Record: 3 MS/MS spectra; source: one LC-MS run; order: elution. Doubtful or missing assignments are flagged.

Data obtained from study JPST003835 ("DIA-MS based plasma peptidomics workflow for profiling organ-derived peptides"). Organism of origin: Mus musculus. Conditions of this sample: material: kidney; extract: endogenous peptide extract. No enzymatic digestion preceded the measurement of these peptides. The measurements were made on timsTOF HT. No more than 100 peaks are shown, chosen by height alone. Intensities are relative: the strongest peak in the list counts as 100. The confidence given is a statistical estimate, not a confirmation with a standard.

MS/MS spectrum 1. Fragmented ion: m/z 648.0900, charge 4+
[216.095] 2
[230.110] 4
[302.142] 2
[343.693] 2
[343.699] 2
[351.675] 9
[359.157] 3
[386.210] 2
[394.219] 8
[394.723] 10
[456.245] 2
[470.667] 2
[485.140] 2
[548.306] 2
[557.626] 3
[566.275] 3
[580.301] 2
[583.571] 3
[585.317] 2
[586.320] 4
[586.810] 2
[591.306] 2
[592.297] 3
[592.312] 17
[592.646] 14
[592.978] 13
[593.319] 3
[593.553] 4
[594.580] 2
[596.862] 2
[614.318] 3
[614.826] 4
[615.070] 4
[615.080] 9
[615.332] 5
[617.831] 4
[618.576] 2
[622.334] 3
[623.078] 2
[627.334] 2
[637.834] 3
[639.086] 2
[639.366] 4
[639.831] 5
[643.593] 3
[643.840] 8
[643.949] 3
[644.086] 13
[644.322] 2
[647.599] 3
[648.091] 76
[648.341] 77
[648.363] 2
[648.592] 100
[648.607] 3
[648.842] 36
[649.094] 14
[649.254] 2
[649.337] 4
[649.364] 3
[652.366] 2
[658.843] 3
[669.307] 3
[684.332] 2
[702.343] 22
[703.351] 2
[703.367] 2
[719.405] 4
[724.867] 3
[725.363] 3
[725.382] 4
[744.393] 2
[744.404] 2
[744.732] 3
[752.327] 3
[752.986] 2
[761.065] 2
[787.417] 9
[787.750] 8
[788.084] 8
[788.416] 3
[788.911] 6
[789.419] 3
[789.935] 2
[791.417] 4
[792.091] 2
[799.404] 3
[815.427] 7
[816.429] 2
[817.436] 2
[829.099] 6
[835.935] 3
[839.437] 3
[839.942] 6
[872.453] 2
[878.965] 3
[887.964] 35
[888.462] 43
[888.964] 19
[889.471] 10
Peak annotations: 591.306 is y5, 719.405 is y6, 724.867 is y12++, 788.911 is y13++, 839.437 is y14++, 887.964 is y15++, 592.312 is y15+++, 744.404 is y19+++, 787.417 is y20+++, 359.157 is b3, 702.343 is b6, 351.675 is b6++, 815.427 is b7, 878.965 is y15-H2O++, 684.332 is b6-H2O, 643.593 is p-H2O++++, 643.840 is p-NH3++++, 648.091 is p++++, 456.245 is PTKE internal, 592.646 is y15+++ isotope, 592.978 is y15+++ 2nd isotope, 644.086 is p-NH3++++ isotope, 648.341 is p++++ isotope, 648.592 is p++++ 2nd isotope, 648.842 is p++++ 3rd isotope, 703.351 is b6 isotope, 725.363 is y12++ isotope, 744.732 is y19+++ isotope, 787.750 is y20+++ isotope, 788.084 is y20+++ 2nd isotope, 788.416 is y20+++ 3rd isotope, 789.419 is y13++ isotope, 816.429 is b7 isotope, 817.436 is b7 2nd isotope, 839.942 is y14++ isotope, 888.462 is y15++ isotope, 888.964 is y15++ 2nd isotope, 889.471 is y15++ 3rd isotope
Candidates:
- TQEKNTLPTKETIEQEKRSEIS | probable, 90%
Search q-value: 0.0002

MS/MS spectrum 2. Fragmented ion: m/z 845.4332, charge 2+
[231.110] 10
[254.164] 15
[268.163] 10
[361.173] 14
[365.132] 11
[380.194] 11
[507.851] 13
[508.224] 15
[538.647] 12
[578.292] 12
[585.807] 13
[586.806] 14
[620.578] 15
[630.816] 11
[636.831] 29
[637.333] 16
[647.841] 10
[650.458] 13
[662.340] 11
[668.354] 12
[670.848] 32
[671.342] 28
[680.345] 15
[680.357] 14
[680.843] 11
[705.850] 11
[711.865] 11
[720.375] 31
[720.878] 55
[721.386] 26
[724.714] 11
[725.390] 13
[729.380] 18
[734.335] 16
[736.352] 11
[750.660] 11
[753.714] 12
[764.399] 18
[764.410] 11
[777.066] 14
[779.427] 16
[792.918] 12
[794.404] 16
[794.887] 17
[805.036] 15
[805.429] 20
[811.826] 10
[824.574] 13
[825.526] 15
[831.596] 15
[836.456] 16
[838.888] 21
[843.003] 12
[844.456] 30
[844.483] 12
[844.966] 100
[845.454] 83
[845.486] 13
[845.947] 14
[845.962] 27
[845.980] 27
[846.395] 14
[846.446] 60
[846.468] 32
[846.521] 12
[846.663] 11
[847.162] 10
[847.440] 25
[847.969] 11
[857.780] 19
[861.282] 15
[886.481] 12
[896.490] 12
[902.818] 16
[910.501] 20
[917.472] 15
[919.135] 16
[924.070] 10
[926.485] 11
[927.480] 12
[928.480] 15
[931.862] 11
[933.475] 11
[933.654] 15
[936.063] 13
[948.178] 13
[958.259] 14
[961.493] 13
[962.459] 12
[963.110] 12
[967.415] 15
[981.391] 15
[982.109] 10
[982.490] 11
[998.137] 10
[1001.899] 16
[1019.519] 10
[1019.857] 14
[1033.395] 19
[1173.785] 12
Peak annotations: 729.380 is y7, 927.480 is y9, 508.224 is b5, 961.493 is b9, 586.806 is b11++, 578.292 is b11-NH3++, 670.848 is b13-H2O++, 720.375 is b14-H2O++, 720.878 is b14-NH3++, 721.386 is b14-NH3++ isotope
Candidates:
- TGMAFRVPTPNVSVVD | favoured, 80%

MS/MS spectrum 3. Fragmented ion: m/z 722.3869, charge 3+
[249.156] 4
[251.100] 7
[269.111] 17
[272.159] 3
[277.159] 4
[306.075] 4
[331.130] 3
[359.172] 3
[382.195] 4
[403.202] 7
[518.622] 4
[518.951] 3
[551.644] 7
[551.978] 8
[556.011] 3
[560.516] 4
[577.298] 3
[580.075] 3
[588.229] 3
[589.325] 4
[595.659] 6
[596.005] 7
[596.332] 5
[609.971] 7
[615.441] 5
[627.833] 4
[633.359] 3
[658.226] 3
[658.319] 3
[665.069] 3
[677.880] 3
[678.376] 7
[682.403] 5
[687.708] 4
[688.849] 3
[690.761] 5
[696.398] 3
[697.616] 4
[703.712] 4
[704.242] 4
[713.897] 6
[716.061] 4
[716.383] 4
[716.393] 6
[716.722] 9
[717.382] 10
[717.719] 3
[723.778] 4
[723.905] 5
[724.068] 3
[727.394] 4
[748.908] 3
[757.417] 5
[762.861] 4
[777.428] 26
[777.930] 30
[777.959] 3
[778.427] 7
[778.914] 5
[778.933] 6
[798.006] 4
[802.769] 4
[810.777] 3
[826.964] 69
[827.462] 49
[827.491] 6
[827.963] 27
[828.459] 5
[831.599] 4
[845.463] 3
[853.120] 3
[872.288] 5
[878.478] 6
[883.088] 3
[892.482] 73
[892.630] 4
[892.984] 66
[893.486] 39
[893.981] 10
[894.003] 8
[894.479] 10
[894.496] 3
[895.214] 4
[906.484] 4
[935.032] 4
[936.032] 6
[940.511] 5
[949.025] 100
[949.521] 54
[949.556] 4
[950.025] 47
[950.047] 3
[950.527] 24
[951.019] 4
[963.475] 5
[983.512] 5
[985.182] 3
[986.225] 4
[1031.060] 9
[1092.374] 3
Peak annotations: 269.111 is y2, 382.195 is y3, 272.159 is b3, 403.202 is b4, 677.880 is b12++, 777.428 is b14++, 826.964 is b15++, 892.482 is b16++, 949.025 is b17++, 251.100 is y2-H2O, 906.484 is y8-H2O, 940.511 is b17-NH3++, 716.383 is p-H2O+++, 716.722 is p-H2O+++ isotope, 777.930 is b14++ isotope, 778.427 is b14++ 2nd isotope, 778.933 is b14++ 3rd isotope, 827.462 is b15++ isotope, 827.963 is b15++ 2nd isotope, 828.459 is b15++ 3rd isotope, 892.984 is b16++ isotope, 893.486 is b16++ 2nd isotope, 893.981 is b16++ 3rd isotope, 949.521 is b17++ isotope, 950.025 is b17++ 2nd isotope, 950.527 is b17++ 3rd isotope
Candidates:
- SLAMTKPDRQLIAQVMLYS | secure, 99%
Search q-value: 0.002